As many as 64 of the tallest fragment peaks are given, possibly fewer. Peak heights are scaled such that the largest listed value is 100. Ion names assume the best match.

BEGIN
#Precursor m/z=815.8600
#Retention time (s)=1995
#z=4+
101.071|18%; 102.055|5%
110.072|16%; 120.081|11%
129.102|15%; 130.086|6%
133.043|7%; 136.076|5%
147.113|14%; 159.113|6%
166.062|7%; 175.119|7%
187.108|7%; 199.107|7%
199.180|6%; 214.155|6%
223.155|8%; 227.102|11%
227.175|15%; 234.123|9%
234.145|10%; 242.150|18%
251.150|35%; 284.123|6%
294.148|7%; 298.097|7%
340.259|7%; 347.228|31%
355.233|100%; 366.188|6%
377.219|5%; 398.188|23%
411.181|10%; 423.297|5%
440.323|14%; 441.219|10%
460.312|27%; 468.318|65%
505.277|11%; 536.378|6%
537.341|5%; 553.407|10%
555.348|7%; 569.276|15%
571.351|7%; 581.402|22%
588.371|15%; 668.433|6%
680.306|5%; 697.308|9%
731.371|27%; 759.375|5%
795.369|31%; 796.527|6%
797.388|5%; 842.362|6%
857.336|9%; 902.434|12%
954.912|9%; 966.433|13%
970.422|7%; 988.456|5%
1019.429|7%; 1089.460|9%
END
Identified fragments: 147.113 y1, 294.148 y2, 441.219 y3, 569.276 y5, 795.369 y7, 398.188 y7^2, 966.433 y9, 251.150 b2, 411.181 b3, 697.308 b6, 857.336 b7, 970.422 b8, 954.912 b16^2, 1019.429 b17^2, 129.102 y1-H2O, 130.086 y1-NH3, 377.219 y3-CH4SO, 505.277 y5-CH4SO, 680.306 y6-H2O, 731.371 y7-CH4SO, 366.188 y7-CH4SO^2, 902.434 y9-CH4SO, 1089.460 b19-H2O^2, 223.155 a2, 284.123 int(PEG), 102.055 imm E, 110.072 imm H, 120.081 imm F, 133.043 imm C(cam)
First choice: LHC(cam)NTAC(cam)LTNSIHC(cam)PEEASVGNPEGAFM(ox)K
P(correct): 0.90
Close rivals: n/a
Modified residues: carbamidomethylation on C3, carbamidomethylation on C7, carbamidomethylation on C14 and oxidation on M28; Molecular formula: C134H210N40O47S4; Monoisotopic mass: 3259.4155 Da; Explained intensity: 41%; Backbone bonds with an ion: 13 of 28; Source protein: Leucine-rich repeat-containing protein 37B (LRRC37B, Q96QE4); Protein's organism: Homo sapiens; Order not fixed by the main ion series: L1-H2, N4-A6, T9-E16, A18-V20, G21-N22, P23-E24, G25-A26

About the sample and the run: Organism(s): Homo sapiens. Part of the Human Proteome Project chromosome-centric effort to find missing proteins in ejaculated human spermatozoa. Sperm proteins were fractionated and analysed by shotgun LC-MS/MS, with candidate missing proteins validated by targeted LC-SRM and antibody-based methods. Conditions of this sample: material: ejaculated spermatozoa. Digestion protease: trypsin. MS/MS fragmentation: HCD.